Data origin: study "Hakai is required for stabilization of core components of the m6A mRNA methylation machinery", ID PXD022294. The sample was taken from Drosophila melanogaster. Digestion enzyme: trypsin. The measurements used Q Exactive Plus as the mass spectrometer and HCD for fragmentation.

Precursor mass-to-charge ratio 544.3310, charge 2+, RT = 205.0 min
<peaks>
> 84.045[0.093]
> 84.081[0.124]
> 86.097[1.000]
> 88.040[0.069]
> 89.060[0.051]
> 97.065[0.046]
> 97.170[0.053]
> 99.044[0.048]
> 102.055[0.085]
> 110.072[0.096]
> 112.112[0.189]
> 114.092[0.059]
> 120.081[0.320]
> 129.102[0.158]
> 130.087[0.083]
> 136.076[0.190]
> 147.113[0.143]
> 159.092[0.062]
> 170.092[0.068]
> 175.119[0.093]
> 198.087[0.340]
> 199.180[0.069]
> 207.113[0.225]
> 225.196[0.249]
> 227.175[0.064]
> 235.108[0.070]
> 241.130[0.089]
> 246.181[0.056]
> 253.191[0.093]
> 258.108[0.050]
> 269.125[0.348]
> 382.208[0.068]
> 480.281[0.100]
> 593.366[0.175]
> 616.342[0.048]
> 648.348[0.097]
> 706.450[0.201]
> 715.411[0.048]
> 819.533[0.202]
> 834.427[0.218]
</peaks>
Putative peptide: [Delta:H(2)C(2)]-NGALLLSFVK
How sure: 85%
Modifications: an acetaldehyde adduct on the N-terminus
Theoretical neutral mass: 1086.6437 Da
Error: +3.4 ppm
Explained intensity: 67%
From protein: Protein purity of essence (poe, Q9VLT5)
Neutral mass: 1086.647 Da
Stretches of unproven order: N1-G2, S7-F8
Peak identities: 84.081: imm(K-NH3); 86.097: imm(L/I); 120.081: imm(F); 129.102: y_1-H2O; 130.087: y_1-NH3; 147.113: y_1; 170.092: a_2; 198.087: b_2; 199.180: internal LL-CO; 207.113: internal SF-CO; 227.175: internal LL; 235.108: internal SF; 241.130: a_3; 246.181: y_2; 269.125: b_3; 382.208: b_4; 480.281: y_4; 593.366: y_5; 706.450: y_6; 819.533: y_7